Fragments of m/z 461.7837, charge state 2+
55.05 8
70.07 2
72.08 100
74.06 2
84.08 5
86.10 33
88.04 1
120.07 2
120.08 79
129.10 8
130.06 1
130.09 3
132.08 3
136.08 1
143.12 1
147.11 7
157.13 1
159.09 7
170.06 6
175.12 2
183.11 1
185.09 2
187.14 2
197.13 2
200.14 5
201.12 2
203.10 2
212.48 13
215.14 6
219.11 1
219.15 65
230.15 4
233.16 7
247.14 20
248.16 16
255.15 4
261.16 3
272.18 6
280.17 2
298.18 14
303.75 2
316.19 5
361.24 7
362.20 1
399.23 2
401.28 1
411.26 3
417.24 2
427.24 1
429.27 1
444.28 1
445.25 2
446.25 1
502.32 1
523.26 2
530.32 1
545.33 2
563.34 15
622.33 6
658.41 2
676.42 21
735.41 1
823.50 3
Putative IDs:
* VFITTLTK, high
PTMs: none
Formula: C44H75N9O12
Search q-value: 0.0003
Protein match: UvrABC system protein B (uvrB, A0ABM9MZS2)
Protein's organism: Fructobacillus tropaeoli
Observed mass: 921.553 Da
Stretches of unproven order: V1-F2
Fragment annotation:
72.08  imm. V
74.06  imm. T
84.08  imm. K-NH3
86.10  imm. L/I
120.08  imm. F
129.10  y1-H2O
130.09  y1-NH3
147.11  y1
185.09  internal TT-H2O
187.14  internal IT-CO
197.13  internal IT-H2O
203.10  internal TT
215.14  internal IT
219.15  a2
230.15  y2-H2O
233.16  internal FI-CO
247.14  b2
248.16  y2
261.16  internal FI
298.18  internal ITT-H2O
316.19  internal ITT
361.24  y3
362.20  internal FIT
417.24  internal TTLT
444.28  y4-H2O
545.33  y5-H2O
563.34  y5
658.41  y6-H2O
676.42  y6

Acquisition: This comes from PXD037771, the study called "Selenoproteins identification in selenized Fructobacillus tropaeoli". Source organism: Fructobacillus tropaeoli. The sample: strain: CRL 2034; material: cell-free extract; medium: MRSf; time: 24 h growth; extract: size-exclusion chromatography selenium peak fraction, trypsin digest. Proteolysis: trypsin. Fragmentation was carried out by HCD, with Q Exactive HF as the instrument.